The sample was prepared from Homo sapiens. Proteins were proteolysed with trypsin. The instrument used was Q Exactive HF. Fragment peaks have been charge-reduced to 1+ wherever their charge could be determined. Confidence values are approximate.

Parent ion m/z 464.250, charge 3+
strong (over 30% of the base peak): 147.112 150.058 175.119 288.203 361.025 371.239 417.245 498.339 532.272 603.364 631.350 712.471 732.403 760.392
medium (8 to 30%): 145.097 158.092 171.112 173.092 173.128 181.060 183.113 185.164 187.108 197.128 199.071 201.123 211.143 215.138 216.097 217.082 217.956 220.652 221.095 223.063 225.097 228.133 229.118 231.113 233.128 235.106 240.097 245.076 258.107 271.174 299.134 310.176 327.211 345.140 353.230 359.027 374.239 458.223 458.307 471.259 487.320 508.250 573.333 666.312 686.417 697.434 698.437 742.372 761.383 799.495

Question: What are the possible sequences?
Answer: RLTPYEVDELR (confidence 99%)

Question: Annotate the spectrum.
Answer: 175.12 -> y1, 288.20 -> y2, 417.25 -> y3, 532.27 -> y4, 371.24 -> b3, 631.35 -> b5, 760.39 -> b6, 158.09 -> y1-NH3, 271.17 -> y2-NH3, 742.37 -> y6-H2O, 353.23 -> b3-H2O, 603.36 -> a5, 732.40 -> a6

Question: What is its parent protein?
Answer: Probable ATP-dependent RNA helicase DDX17 (DDX17, Q92841), residues 143 to 153.

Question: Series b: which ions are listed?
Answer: b3, b5 and b6.